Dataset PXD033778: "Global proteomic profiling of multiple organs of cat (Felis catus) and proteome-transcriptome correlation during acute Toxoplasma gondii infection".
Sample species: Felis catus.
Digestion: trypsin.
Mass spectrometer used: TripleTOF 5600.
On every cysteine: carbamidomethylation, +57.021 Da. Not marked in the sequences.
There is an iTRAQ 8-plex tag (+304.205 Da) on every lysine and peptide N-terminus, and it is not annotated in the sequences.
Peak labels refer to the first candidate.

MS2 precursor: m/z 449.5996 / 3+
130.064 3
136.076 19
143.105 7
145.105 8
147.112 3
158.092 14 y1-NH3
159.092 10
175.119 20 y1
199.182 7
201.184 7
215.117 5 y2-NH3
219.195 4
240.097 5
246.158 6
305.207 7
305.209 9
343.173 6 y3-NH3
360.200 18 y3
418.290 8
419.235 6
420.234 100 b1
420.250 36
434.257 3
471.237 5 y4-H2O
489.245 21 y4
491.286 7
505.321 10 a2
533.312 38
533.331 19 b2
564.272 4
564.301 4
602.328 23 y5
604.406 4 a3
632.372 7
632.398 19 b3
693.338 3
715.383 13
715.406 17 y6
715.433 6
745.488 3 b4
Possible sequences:
- DIVLLEQGR [0.99]
PTMs: only the fixed ones
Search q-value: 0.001
Source protein: Rhodanese domain-containing protein (PDPR, A0ABI7W0Z3)
Residues: 68-76
Observed mass: 1345.777 Da
Order not fixed by the main ion series: Q7-G8